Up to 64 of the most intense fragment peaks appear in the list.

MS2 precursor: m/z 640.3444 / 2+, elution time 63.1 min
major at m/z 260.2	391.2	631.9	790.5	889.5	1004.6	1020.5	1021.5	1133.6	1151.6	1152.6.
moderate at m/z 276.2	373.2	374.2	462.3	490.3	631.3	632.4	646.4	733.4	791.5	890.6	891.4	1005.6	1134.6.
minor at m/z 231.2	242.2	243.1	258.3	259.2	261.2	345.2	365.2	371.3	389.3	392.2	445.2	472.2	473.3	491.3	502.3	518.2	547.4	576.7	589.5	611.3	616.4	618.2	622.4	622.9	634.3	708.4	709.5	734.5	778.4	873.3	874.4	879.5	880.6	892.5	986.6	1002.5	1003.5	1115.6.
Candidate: KFDVGSGSIELK
Confidence: confident, 99%
Also possible: n/a
Bond coverage: 11 of 11; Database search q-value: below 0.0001; Organism: Prymnesium parvum; Order taken from the database: none
Peak identities:
m/z 260.2: y2
m/z 389.3: y3
m/z 502.3: y4
m/z 589.5: y5
m/z 646.4: y6
m/z 733.4: y7
m/z 790.5: y8
m/z 889.5: y9
m/z 445.2: y9 2+
m/z 1004.6: y10
m/z 1151.6: y11
m/z 276.2: b2
m/z 391.2: b3
m/z 490.3: b4
m/z 547.4: b5
m/z 634.3: b6
m/z 778.4: b8
m/z 1020.5: b10
m/z 1133.6: b11
m/z 242.2: y2-H2O
m/z 371.3: y3-H2O
m/z 986.6: y10-H2O
m/z 258.3: b2-H2O
m/z 373.2: b3-H2O
m/z 374.2: b3-NH3
m/z 472.2: b4-H2O
m/z 616.4: b6-H2O
m/z 1002.5: b10-H2O
m/z 1115.6: b11-H2O
m/z 462.3: a4
m/z 631.3: precursor-H2O 2+
m/z 392.2: b3 13C
m/z 491.3: b4 13C
m/z 734.5: y7 13C
m/z 791.5: y8 13C
m/z 890.6: y9 13C
m/z 1005.6: y10 13C
m/z 1021.5: b10 13C
m/z 1152.6: y11 13C

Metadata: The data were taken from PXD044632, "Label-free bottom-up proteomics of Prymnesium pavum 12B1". The sample comes from Prymnesium parvum. The protease used was trypsin. How were the spectra acquired? On Orbitrap Fusion, using CID. Expect fragment mass errors of up to 0.5 m/z.